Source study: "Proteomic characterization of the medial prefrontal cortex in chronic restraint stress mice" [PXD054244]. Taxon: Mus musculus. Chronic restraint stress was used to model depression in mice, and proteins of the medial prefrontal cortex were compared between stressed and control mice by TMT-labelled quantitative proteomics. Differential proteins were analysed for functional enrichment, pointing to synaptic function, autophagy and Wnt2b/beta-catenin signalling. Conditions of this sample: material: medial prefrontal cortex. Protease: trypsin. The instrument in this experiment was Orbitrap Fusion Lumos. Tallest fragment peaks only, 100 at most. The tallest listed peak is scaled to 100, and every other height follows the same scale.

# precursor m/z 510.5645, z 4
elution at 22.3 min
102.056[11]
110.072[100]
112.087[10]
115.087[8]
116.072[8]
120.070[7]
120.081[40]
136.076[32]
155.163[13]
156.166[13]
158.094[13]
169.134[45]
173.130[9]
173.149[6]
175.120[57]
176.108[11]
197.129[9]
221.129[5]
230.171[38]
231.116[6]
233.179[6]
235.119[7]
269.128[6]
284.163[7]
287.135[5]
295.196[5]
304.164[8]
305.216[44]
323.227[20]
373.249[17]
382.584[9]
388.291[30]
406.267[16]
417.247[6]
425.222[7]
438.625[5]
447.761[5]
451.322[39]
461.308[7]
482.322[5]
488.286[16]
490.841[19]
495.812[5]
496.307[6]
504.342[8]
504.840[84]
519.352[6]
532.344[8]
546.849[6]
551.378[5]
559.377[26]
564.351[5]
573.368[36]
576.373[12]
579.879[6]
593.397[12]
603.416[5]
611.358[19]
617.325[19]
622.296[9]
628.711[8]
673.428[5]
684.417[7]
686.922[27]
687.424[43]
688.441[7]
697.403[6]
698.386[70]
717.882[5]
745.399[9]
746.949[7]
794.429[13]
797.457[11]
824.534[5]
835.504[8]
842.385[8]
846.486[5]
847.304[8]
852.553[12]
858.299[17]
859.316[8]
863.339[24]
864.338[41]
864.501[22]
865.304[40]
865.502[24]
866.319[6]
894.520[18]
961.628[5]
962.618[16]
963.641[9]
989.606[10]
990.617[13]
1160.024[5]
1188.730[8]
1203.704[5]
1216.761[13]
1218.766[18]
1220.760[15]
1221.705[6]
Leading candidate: (tmtpro)-TLGK(tmtpro)HPVSC(cam)K(tmtpro) 99%
Molecular formula: C72[13C]21H158N18[15N]6O23S
Calculated mass: 2038.2179 Da
Precursor mass error: +5.4 ppm
Matched intensity: 30%
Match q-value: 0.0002
Protein match: Hydroxyacyl-coenzyme A dehydrogenase, mitochondrial (Hadh, Q61425)
Protein positions: 203-212
Protein's organism: Mus musculus
Order not fixed by the main ion series: none
Peak annotations: 451.322 = y1 | 611.358 = y2 | 698.386 = y3 | 797.457 = y4 | 894.520 = y5 | 447.761 = y5++ | 406.267 = b1 | 519.352 = b2 | 576.373 = b3 | 504.840 = b4++ | 573.368 = b5++ | 382.584 = b5+++ | 284.163 = PVS internal | 603.416 = LGK(tmtpro) internal | 110.072 = H immonium | 305.216 = whole tag